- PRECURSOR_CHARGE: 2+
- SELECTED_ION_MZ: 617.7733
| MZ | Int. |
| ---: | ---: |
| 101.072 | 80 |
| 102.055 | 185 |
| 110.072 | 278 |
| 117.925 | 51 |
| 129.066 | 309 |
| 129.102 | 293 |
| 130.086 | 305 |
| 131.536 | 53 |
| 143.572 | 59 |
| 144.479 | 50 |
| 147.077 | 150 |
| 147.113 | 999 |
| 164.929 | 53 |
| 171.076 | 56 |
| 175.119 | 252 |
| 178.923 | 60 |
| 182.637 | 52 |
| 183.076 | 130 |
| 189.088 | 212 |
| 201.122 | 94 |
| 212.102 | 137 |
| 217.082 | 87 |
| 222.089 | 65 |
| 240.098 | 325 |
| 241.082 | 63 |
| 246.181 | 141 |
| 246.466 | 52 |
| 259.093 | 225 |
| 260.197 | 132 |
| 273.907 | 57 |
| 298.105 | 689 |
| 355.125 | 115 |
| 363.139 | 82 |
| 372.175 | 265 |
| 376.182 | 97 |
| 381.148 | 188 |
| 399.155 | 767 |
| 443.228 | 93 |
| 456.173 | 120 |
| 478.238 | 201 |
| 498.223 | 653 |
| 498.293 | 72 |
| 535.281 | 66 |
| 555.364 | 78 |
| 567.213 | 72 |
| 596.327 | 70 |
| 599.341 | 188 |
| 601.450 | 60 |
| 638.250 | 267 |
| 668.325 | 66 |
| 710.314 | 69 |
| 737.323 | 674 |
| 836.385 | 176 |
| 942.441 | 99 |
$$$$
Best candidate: NEHGEAVVTC[Trioxidation]K, good, 90%
PTMs: trioxidation on C10; Precursor mass error: +2.0 ppm; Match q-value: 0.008; From protein: Myosin-binding protein H (mybphb, A6H8Q3); Stretches of unproven order: N1-H3, G4-E5
What each peak is:
  102.055 imm E
  110.072 imm H
  129.102 y1-H2O+
  130.086 y1-NH3+
  147.113 y1+
  201.122 internal VT
  298.105 y2+
  363.139 b3-H2O+
  381.148 b3+
  399.155 y3+
  498.223 y4+
  567.213 b5+
  638.250 b6+
  668.325 y6+
  737.323 b7+
  836.385 b8+

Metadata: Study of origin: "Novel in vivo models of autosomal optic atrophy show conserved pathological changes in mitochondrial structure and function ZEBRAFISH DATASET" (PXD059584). Organism: Danio rerio. Protease used: trypsin. Recorded on Q Exactive. Note that fragments of known charge are reported as if singly charged.